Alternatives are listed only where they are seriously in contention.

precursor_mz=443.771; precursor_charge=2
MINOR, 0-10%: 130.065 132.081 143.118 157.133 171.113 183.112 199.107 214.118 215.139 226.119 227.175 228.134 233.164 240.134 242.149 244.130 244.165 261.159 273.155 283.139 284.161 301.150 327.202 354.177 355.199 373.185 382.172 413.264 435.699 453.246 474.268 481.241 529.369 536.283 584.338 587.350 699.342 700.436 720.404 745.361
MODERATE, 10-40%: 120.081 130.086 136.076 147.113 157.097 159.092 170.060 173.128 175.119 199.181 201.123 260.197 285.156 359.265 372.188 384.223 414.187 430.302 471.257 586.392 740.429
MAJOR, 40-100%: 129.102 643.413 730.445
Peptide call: (+43.01)-LSGGVAVIK (prob. 0.80); else (+43.01)-LSGGVAVLK (prob. 0.10)
These differ only by I and L, which have the same mass.
Observed mass: 885.527 Da
Labelled peaks (top candidate): a1 at 129.102 | y1-17 at 130.086 | int VA-28 at 143.118 | y1 at 147.113 | b1 at 157.097 | int VA at 171.113 | int GGV at 214.118 | b2-18 at 226.119 | int GVA at 228.134 | b2 at 244.130 | y2 at 260.197 | a3 at 273.155 | b3-18 at 283.139 | int GGVA at 285.156 | b3 at 301.150 | int GVAV at 327.202 | y3 at 359.265 | y4 at 430.302 | y5 at 529.369 | y6 at 586.392 | y7 at 643.413 | y8 at 730.445 | b8 at 740.429

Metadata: Sample details: organism: human gut microbiota; material: fecal microbes (stool). Cleavage enzyme: trypsin. MS/MS on Orbitrap Fusion, fragmentation by HCD.